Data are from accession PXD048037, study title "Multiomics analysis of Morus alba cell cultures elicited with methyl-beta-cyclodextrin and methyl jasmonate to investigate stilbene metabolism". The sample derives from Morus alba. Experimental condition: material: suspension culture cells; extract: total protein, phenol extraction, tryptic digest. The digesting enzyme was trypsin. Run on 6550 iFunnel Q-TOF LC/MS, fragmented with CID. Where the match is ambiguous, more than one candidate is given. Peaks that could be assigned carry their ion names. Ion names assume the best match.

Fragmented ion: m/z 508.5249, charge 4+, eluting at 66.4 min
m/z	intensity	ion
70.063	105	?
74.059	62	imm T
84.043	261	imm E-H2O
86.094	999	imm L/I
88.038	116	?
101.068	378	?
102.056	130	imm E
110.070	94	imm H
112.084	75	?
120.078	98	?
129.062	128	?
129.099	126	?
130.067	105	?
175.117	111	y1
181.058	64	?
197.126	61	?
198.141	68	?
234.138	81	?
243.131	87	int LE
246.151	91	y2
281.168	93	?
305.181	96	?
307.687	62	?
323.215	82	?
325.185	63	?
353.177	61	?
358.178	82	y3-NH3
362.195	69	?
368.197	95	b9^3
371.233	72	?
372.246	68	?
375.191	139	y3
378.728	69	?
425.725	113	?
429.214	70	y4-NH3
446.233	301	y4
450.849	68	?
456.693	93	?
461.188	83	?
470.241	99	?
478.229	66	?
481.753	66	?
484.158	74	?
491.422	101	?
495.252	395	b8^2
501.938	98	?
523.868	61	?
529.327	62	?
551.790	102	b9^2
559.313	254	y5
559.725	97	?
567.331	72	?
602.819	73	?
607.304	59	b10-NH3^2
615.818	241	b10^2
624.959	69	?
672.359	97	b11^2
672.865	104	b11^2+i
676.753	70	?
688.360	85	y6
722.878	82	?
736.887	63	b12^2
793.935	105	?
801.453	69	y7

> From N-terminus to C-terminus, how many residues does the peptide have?
It has 17 residues.

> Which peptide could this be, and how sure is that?
1. LHMHTLQQLQLELAEAR, probability 0.99

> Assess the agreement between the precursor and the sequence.
theoretical_mz=508.5256; error=-1.3 ppm.

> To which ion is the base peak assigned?
m/z 86.094 is due to imm L/I, that is, the immonium ion of leucine or isoleucine.

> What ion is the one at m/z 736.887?
The identity of the m/z 736.887 peak is b12^2: the first 12 residues (LHMHTLQQLQLE), charge 2+.